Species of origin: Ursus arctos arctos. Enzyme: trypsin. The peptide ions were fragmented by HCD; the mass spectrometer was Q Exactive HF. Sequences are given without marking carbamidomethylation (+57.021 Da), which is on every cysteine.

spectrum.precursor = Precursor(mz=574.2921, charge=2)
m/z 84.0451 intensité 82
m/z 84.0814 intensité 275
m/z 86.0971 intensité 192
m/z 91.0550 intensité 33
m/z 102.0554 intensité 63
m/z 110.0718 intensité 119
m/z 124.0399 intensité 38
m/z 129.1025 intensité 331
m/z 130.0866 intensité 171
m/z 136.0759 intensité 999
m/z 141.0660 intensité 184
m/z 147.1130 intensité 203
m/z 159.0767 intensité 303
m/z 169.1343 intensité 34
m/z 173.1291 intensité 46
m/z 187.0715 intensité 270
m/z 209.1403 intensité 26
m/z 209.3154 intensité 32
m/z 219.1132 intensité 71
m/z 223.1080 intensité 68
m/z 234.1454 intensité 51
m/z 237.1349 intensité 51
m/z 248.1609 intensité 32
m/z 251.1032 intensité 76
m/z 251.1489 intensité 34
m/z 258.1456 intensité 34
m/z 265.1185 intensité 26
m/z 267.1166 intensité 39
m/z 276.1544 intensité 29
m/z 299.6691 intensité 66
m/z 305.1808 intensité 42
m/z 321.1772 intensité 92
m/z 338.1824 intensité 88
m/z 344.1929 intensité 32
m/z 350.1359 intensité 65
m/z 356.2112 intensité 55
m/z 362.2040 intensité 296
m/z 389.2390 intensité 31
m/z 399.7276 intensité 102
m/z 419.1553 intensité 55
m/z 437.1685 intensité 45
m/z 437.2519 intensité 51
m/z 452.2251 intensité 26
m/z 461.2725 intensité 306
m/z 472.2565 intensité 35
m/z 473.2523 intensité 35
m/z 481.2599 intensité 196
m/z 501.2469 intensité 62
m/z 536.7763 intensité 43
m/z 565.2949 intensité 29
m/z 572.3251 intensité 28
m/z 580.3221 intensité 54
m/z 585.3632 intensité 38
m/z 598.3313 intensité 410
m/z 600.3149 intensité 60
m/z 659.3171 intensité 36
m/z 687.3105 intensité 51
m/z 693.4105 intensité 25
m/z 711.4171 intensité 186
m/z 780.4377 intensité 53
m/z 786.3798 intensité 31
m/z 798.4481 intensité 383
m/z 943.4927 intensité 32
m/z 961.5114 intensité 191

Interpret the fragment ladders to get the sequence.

A neutral mass of 1146.570 Da follows from the precursor at m/z 574.2921 with charge 2+.

y series from the C-terminal end, starting value H2O + H+ (19.018):
y1 147.1130: +128.0952 = K
y2 248.1609: +101.0479 = T
y3 305.1808: +57.0199 = G
y4 362.2040: +57.0232 = G
y5 461.2725: +99.0685 = V
y6 598.3313: +137.0588 = H
y7 711.4171: +113.0858 = L/I
y8 798.4481: +87.0310 = S
y9 961.5114: +163.0633 = Y
Going from the last y ion to the whole peptide (MH+): 186.07 = a gap (could be W, or A + D, or E + G, in either order)

Reading from the N-terminal end, the b series starts at a proton (1.007):
b? 187.0715: +186.0642 = a gap (could be W, or A + D, or E + G, in either order)
b? 350.1359: +163.0644 = Y
b? 437.1685: +87.0326 = S
b? 687.3105: +250.1420 = a gap (could be H + L/I, in either order)
b? 786.3798: +99.0693 = V

So far the sequence reads (186.0642 Da)YSLHVGGTK, with masses in place of the unread parts. I and L are not distinguished.

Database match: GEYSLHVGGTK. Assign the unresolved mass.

Gap 186.0642 -> GE (186.064)
The whole peptide comes to 1146.567 Da, against 1146.570 measured.

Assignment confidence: 0.99
Interpreted peaks: 84.0451 is imm E-H2O, 84.0814 is imm K-NH3, 86.0971 is imm L/I, 102.0554 is imm E, 110.0718 is imm H, 129.1025 is y1-H2O, 130.0866 is y1-NH3, 136.0759 is imm Y, 147.1130 is y1, 159.0767 is a2, 187.0715 is b2, 209.1403 is int. HV-CO, 223.1080 is int. YS-CO, 237.1349 is int. HV, 248.1609 is y2, 251.1032 is int. YS, 251.1489 is int. LH, 299.6691 is y6^2, 305.1808 is y3, 338.1824 is int. SLH, 344.1929 is y4-H2O, 350.1359 is b3, 356.2112 is y7^2, 362.2040 is y4, 399.7276 is y8^2, 419.1553 is b4-H2O, 437.1685 is b4, 437.2519 is int. SLHV, 461.2725 is y5, 472.2565 is y9-H2O^2, 481.2599 is y9^2, 501.2469 is int. YSLH, 536.7763 is y10-H2O^2, 580.3221 is y6-H2O, 598.3313 is y6, 659.3171 is a6, 687.3105 is b6, 693.4105 is y7-H2O, 711.4171 is y7, 780.4377 is y8-H2O, 786.3798 is b7, 798.4481 is y8, 943.4927 is y9-H2O, 961.5114 is y9